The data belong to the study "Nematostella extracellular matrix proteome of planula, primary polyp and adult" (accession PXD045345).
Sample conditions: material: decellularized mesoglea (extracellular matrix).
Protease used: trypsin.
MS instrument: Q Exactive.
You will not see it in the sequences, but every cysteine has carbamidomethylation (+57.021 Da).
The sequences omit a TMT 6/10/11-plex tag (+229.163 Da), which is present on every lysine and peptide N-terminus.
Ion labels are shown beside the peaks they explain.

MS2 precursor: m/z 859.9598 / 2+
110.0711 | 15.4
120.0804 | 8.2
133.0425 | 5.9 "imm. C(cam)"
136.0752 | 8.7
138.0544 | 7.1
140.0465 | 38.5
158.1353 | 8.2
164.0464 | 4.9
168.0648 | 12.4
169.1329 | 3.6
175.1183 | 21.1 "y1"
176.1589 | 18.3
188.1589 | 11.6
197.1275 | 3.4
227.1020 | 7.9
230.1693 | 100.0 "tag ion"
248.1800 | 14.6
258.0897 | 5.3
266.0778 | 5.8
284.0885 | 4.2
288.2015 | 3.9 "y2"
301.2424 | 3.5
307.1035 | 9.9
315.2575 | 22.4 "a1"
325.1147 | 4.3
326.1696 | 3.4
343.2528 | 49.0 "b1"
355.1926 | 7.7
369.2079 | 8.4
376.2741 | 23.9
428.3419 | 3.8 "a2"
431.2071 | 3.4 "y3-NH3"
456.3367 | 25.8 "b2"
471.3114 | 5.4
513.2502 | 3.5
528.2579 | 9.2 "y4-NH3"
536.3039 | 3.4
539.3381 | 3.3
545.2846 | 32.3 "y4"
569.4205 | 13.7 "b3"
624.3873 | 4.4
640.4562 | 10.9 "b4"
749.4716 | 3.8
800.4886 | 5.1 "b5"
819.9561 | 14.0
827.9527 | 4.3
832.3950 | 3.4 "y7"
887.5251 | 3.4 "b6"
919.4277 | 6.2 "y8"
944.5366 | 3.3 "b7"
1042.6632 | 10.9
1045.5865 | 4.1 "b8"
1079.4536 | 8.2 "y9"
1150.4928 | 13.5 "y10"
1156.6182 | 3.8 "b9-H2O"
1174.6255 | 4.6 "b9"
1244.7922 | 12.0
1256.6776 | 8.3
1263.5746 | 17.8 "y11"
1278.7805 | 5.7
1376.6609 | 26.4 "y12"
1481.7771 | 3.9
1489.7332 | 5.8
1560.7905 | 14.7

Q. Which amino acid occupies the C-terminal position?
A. Arginine (R).

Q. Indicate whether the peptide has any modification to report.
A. No, there is none to report.

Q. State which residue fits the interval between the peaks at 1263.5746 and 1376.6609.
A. The step is 113.0863; leucine or isoleucine (L/I) has residue mass 113.0841 and matches it.

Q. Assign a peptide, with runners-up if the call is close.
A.
- IILACSGTEPCIR (99%)

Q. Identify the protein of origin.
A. RING-type domain-containing protein (NEMVEDRAFT_v1g198272, A7RK42), residues 403 to 415.